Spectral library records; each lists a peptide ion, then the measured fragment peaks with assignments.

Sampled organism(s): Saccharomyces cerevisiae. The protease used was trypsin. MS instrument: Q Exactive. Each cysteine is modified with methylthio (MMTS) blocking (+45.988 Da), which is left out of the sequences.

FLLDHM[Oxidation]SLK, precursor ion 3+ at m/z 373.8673
1. 84.045;2
2. 84.081;10 = imm K-NH3
3. 86.097;100 = imm L/I
4. 88.040;2 = imm D
5. 91.058;4
6. 110.071;3 = imm H
7. 120.081;54 = imm F
8. 129.102;16 = y1-H2O
9. 130.065;2
10. 130.086;7 = y1-NH3
11. 132.081;2
12. 136.075;4
13. 141.102;12
14. 147.112;12 = y1
15. 159.091;4
16. 170.059;2
17. 173.128;3 = int. SL-CO
18. 175.086;2
19. 175.118;6
20. 187.086;2
21. 199.180;14
22. 201.123;5 = int. SL
23. 215.139;3
24. 219.149;4
25. 227.175;5
26. 230.149;2
27. 233.164;10 = a2
28. 243.133;2
29. 248.160;8
30. 260.197;3 = y2
31. 261.158;3 = b2
32. 272.175;4
33. 284.165;2 = y5-CH4SO²⁺
34. 286.010;2
35. 287.007;3
36. 288.006;4
37. 303.213;3
38. 316.165;3 = y5²⁺
39. 322.186;5
40. 347.697;2
41. 356.071;3
42. 358.067;10
43. 361.244;2
44. 391.214;2
45. 398.222;2 = y7-CH4SO²⁺
46. 430.219;2 = y7²⁺
47. 430.268;2 = y4-CH4SO
48. 432.258;2
49. 448.276;15
50. 492.280;2
51. 502.325;3
52. 504.328;3
53. 531.321;4
54. 567.322;2 = y5-CH4SO
55. 569.292;2
56. 593.312;2
57. 616.347;2
58. 631.323;2 = y5
59. 633.373;3
60. 634.354;15
61. 682.356;3 = y6-CH4SO
62. 694.388;3
63. 746.349;4 = y6
64. 781.416;9
Confidence: 99%